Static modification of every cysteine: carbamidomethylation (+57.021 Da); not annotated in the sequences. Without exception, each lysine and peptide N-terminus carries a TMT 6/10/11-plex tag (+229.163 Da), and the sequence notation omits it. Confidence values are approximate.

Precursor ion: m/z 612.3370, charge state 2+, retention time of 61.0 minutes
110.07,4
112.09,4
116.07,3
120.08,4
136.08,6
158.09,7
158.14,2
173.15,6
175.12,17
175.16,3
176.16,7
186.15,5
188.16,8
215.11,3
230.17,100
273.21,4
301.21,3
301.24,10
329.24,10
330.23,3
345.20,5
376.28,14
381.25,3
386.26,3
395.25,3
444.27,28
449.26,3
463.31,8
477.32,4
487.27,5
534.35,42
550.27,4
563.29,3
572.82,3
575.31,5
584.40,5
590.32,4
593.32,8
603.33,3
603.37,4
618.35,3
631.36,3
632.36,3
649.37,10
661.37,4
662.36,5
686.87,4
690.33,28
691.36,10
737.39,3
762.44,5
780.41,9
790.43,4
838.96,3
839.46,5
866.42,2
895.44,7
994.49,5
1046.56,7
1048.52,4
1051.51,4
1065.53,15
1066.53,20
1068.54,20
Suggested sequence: VDMN(+0.98)GTK
Chance of being right: 99%
Mods: deamidation on N4
Monoisotopic mass: 1222.6633 Da
Share of listed intensity explained: 50%
Bond coverage: 6 of 6
Protein match: V-type proton ATPase catalytic subunit A (VMA1, P17255)
Organism: Saccharomyces cerevisiae
Order not shown by the fragments: none
Fragment assignments:
110.07,4 = none
112.09,4 = none
116.07,3 = none
120.08,4 = none
136.08,6 = none
158.09,7 = none
158.14,2 = none
173.15,6 = none
175.12,17 = none
175.16,3 = none
176.16,7 = none
186.15,5 = none
188.16,8 = none
215.11,3 = none
230.17,100 = whole tag
273.21,4 = none
301.21,3 = none
301.24,10 = a1
329.24,10 = b1
330.23,3 = none
345.20,5 = none
376.28,14 = y1
381.25,3 = none
386.26,3 = none
395.25,3 = none
444.27,28 = b2
449.26,3 = none
463.31,8 = none
477.32,4 = y2
487.27,5 = none
534.35,42 = y3
550.27,4 = none
563.29,3 = none
572.82,3 = none
575.31,5 = b3
584.40,5 = none
590.32,4 = none
593.32,8 = none
603.33,3 = prec-H2O^2
603.37,4 = none
618.35,3 = none
631.36,3 = y4-H2O
632.36,3 = none
649.37,10 = y4
661.37,4 = none
662.36,5 = none
686.87,4 = none
690.33,28 = b4
691.36,10 = none
737.39,3 = none
762.44,5 = none
780.41,9 = y5
790.43,4 = none
838.96,3 = none
839.46,5 = none
866.42,2 = none
895.44,7 = y6
994.49,5 = none
1046.56,7 = none
1048.52,4 = none
1051.51,4 = none
1065.53,15 = none
1066.53,20 = none
1068.54,20 = none

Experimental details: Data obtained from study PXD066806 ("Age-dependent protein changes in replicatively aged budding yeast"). organism=Saccharomyces cerevisiae. Sample details: strain: BY4743 (diploid); material: isolated nuclei. Protease: trypsin. The experiment used Q Exactive as its mass spectrometer.